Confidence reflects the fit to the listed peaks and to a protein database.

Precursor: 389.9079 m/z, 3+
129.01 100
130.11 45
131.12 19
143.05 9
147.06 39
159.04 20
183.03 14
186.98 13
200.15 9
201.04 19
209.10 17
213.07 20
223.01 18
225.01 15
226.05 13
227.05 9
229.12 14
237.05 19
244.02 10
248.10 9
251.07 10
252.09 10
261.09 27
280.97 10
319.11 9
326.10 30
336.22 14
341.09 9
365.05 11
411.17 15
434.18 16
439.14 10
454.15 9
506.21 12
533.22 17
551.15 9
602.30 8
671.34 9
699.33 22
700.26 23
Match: LQVKPDLLNK, 99%
Formula: C53H94N14O15
Monoisotopic mass: 1166.7023 Da
Precursor error: -0.4 ppm
Matched intensity: 32%
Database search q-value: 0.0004
Protein match: DUF1400 domain-containing protein (Tery_0502, Q118W7)
Protein's organism: Trichodesmium erythraeum
Observed mass: 1166.702 Da
Residues the ladder does not order: L1-K4, D6-L8
Fragment ions: y1 +K 147.06 | y2 +N 261.09 | y5 +DLL 602.30 | y6 +P 699.33 | b8++ 454.15 | y1-H2O 129.01 | y2-NH3 or y4++ 244.02 | b3 or b6++ 341.09

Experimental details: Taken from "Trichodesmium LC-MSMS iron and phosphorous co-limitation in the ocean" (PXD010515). organism=Trichodesmium erythraeum IMS101. Sample details: strain: IMS101. Digestion protease: trypsin. MS used: Orbitrap Fusion. MS2 resolution: low (0.5 m/z tolerance).